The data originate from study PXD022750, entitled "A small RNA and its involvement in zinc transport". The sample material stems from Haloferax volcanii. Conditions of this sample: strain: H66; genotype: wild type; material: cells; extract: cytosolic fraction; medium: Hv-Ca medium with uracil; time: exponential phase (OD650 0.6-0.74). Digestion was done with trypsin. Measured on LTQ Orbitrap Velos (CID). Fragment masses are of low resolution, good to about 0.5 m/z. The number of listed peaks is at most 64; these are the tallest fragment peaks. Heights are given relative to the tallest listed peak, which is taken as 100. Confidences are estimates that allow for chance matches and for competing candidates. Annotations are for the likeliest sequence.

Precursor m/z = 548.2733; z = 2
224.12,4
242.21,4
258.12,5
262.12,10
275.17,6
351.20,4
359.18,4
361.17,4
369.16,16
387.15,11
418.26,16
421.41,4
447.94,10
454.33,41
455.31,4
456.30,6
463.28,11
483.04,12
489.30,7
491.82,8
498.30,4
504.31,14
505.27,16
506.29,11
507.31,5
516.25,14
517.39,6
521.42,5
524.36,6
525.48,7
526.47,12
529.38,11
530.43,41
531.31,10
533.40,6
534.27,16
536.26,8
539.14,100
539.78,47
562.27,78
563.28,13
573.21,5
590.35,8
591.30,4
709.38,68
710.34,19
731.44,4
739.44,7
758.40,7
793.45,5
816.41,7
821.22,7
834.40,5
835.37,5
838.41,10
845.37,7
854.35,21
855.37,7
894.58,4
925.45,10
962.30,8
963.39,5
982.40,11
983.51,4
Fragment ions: 262.12 (y_2) | 361.17 (y_3) | 418.26 (y_4) | 505.27 (y_5) | 562.27 (y_6) | 709.38 (y_7) | 838.41 (y_8) | 925.45 (y_9) | 463.28 (y_9^2) | 982.40 (y_10) | 491.82 (y_10^2) | 258.12 (b_3) | 387.15 (b_4) | 534.27 (b_5) | 591.30 (b_6) | 834.40 (b_9) | 454.33 (y_9-18^2) | 369.16 (b_4-18) | 516.25 (b_5-18) | 573.21 (b_6-18) | 816.41 (b_9-18) | 359.18 (a_4) | 539.14 (precursor-18^2) | 517.39 (b_5-18 M+1) | 563.28 (y_6 M+1) | 710.34 (y_7 M+1) | 983.51 (y_10 M+1)
Candidate sequences:
- LGSEFGSGVSR - very strong
Theoretical neutral mass: 1094.5356 Da
Matched intensity: 60%
Backbone bonds with an ion: 9 of 10
Measured neutral mass: 1094.532 Da